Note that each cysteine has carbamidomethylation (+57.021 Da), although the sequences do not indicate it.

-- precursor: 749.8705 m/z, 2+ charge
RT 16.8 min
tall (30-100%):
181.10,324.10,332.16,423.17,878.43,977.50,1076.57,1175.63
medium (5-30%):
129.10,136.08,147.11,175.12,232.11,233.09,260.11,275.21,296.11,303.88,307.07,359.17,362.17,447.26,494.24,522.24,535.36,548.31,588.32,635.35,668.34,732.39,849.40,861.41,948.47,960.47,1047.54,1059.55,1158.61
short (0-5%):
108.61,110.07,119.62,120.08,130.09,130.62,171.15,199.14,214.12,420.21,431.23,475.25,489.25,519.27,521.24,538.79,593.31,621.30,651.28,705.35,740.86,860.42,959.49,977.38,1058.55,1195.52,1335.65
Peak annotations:
147.11  y1 +K
447.26  y4 +GSR
548.31  y5 +T
635.35  y6 +S
878.43  y8 +EN
977.50  y9 +V
489.25  y9^2+
1076.57  y10 +V
538.79  y10^2+
1175.63  y11 +V
588.32  y11^2+
1335.65  y12 +C
668.34  y12^2+
324.10  b2 +YC
423.17  b3 +V
522.24  b4 +V
621.30  b5 +V
129.10  y1-18
130.09  y1-17
860.42  y8-18
861.41  y8-17
959.49  y9-18
960.47  y9-17
1058.55  y10-18
1059.55  y10-17
1158.61  y11-17
296.11  a2
494.24  a4
593.31  a5
740.86  precursor-18^2+
171.15  internal VV-28
199.14  internal VV
232.11  internal CV-28
260.11  internal CV
359.17  internal CVV
136.08  Y immonium
ID: YCVVVENSTGSRK
Estimated confidence: 99%
Mods: only the fixed ones; Calculated monoisotopic mass: 1497.7246 Da; Precursor mass error: +1.2 ppm; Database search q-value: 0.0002

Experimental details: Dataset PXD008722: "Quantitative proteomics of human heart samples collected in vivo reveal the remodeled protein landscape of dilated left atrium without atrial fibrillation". The sample material stems from Homo sapiens. Sample details: material: right atrium biopsy; clinical group: mitral valve regurgitation; fraction: 6. Digest: trypsin. The instrument was Q Exactive, and the fragmentation method was HCD.